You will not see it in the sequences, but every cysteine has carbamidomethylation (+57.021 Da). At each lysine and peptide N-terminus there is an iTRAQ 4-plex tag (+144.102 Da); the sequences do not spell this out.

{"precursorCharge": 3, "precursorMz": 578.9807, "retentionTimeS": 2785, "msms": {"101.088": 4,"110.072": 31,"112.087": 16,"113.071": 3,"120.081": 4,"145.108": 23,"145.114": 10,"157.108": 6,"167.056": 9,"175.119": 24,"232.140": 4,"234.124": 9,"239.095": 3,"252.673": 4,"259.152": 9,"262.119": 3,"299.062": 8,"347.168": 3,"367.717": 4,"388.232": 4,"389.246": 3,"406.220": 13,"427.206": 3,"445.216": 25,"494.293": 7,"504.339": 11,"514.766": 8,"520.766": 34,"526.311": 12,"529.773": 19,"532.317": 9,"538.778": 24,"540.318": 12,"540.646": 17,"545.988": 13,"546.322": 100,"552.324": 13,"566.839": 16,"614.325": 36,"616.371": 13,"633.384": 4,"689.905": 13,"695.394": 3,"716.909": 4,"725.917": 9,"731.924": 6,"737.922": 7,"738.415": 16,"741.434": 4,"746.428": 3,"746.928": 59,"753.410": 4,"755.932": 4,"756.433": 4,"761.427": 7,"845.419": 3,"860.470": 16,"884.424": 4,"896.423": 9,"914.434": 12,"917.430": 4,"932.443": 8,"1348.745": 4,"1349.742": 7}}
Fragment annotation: {"546.322": "parent-H3PO4 3+", "175.119": "y(1)", "145.108": "tag ion", "112.087": "R-NH3 immonium", "860.470": "y(7)-H3PO4", "566.839": "y(8)-H3PO4 2+", "689.905": "y(10)-H3PO4 2+", "616.371": "y(9)-H3PO4 2+", "406.220": "b(2)", "504.339": "y(3)", "259.152": "b(1)", "157.108": "y(1)-H2O", "731.924": "b(10)-H3PO4 2+", "232.140": "y(2)", "120.081": "F immonium", "367.717": "y(5) 2+", "633.384": "y(4)", "252.673": "y(3) 2+", "389.246": "b(4) 2+"}
Assignment: NFVKGS[Phospho]TEKGR
Certainty: high, 85%
Other contenders: NFVKGST[Phospho]EKGR [very low, 10%]
These differ only in where the modification sits.
Modifications: phosphorylation on S6; Calculated monoisotopic mass: 1733.9191 Da; Intensity explained: 37%; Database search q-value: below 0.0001; Protein match: Chromatin assembly factor 1 subunit A (Chaf1a, Q9QWF0); Position in protein: 305-315; Observed mass: 1733.920 Da

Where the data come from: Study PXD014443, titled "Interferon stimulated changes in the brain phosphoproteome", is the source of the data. Sample from Mus musculus. Experimental condition: material: primary astrocytes; extract: singly phosphorylated peptides; fraction: 2. The digestion used trypsin. Acquired on Q Exactive.